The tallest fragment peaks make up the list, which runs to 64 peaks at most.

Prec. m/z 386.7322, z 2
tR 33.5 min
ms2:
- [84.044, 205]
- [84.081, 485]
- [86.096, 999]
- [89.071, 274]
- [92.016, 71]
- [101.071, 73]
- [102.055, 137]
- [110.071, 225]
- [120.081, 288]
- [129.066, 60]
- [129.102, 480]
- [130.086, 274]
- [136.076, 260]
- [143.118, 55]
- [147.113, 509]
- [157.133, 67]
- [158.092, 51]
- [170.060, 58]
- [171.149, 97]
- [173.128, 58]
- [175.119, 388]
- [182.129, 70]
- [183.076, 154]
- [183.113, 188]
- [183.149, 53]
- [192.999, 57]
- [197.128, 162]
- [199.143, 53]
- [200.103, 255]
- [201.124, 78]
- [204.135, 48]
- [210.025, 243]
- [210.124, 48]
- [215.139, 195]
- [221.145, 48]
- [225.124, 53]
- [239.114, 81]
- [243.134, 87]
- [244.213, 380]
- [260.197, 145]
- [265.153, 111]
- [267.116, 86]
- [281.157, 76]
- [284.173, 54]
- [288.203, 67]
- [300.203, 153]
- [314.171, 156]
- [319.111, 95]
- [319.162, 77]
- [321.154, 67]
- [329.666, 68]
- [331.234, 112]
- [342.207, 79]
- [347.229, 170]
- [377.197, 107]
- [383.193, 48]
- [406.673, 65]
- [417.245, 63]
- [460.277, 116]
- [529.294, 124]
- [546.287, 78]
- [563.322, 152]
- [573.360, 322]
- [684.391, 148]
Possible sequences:
* AQIEALK [0.99]
PTMs: none
Formula: C34H61N9O11
Calculated mass: 771.4491 Da
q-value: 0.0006
Species: Entamoeba histolytica
Assignments:
- 84.044: imm. E-H2O
- 84.081: imm. K-NH3
- 86.096: imm. L/I
- 101.071: imm. Q
- 102.055: imm. E
- 129.102: y1-H2O
- 130.086: y1-NH3
- 147.113: y1
- 183.076: b2-NH3
- 200.103: b2
- 260.197: y2
- 314.171: int(IEA)
- 331.234: y3
- 342.207: y6-H2O++
- 460.277: y4
- 573.360: y5
- 684.391: y6-NH3

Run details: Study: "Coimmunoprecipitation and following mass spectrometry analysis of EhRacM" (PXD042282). The analysed material came from Entamoeba histolytica HM-1:IMSS. Sample conditions: strain: HM-1:IMSS; material: trophozoites; genotype: empty vector (pEhEx-HA mock); treatment: DSP crosslinking; medium: BIS medium; extract: anti-HA co-immunoprecipitation eluate. Proteins were digested with trypsin. Run on Orbitrap Fusion Lumos.